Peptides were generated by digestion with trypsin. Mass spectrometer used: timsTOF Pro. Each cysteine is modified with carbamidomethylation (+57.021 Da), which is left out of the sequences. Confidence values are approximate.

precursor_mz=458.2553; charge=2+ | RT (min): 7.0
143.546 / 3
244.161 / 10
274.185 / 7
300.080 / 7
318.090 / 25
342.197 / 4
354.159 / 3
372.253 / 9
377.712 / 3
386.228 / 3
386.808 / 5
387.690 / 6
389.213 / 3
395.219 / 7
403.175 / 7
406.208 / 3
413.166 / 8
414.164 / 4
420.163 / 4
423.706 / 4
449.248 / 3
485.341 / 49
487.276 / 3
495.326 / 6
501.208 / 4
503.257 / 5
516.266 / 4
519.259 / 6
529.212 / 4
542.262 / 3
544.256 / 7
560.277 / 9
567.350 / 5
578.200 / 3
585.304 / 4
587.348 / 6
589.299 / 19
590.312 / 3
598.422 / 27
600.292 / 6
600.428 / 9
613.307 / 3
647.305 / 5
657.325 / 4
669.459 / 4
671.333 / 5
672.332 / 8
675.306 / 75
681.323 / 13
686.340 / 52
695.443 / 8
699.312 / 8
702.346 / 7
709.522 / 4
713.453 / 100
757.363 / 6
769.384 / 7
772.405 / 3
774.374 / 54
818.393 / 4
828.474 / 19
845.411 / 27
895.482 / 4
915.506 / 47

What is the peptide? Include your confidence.
SDDIIKPK
Match confidence: confident
Other contenders: none in contention

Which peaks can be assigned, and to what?
244.16 = y(2); 300.08 = b(3)-18; 318.09 = b(3); 342.20 = int. DII; 372.25 = y(3); 413.17 = b(4)-18; 449.25 = precursor-18^2+; 485.34 = y(4); 544.26 = b(5); 598.42 = y(5); 695.44 = y(6)-18; 713.45 = y(6); 828.47 = y(7); 915.51 = precursor

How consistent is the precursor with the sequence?
The calculated m/z is 458.2609, so the error is -12.3 ppm.

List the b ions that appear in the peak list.
b3 and b5.